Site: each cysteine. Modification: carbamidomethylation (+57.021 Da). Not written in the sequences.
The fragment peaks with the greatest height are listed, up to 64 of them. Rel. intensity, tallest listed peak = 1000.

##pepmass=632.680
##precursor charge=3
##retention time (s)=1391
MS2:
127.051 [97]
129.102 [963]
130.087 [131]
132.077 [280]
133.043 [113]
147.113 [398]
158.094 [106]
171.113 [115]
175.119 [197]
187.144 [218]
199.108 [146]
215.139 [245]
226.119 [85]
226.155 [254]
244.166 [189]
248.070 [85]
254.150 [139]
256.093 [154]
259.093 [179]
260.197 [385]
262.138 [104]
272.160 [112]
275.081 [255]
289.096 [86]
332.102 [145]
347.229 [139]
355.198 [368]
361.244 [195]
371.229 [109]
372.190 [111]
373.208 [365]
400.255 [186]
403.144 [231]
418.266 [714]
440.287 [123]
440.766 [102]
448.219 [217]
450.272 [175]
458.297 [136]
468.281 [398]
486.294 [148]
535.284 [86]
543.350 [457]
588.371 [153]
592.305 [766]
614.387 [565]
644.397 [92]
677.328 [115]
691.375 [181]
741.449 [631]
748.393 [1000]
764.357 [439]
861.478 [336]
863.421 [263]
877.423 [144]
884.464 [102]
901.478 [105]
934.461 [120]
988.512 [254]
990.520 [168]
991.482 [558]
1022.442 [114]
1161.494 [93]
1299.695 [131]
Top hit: KNEPKPTISCPTPVTVK
Estimated confidence: 99%
Other possibilities: n/a
Chemical formula: C83H142N22O26S
Cleavages seen: 10 of 16
Measured neutral mass: 1895.018 Da
Order not fixed by the main ion series: N2-E3, P4-K5, P6-I8, P13-V14, T15-V16
Assigned peaks:
ion	m/z
y1-18	129.10
y1-17	130.09
imm(C(cam))	133.04
y1	147.11
y4-17^2+	215.14
b2-17	226.12
y3	347.23
y7^2+	371.23
b3	372.19
y5	543.35
y6	644.40
y7	741.45
y16^2+	884.46
y8	901.48
y9	988.51
y12	1299.70
Looks chimeric with: NCGAVSTQWDK, charge 2, m/z 633.28; its peaks: y2 262.14, b2 275.08, b3 332.10, y3 448.22, y5 677.33, y6 764.36, y7 863.42, y8 934.46, y9 991.48

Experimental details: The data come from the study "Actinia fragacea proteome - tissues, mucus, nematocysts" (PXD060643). Taxonomy: Actinia fragacea. Sample conditions: extract: SDT buffer protein extract, trypsin digest. The sample was digested using trypsin. The instrument in this experiment was Q Exactive HF; ions were fragmented by HCD.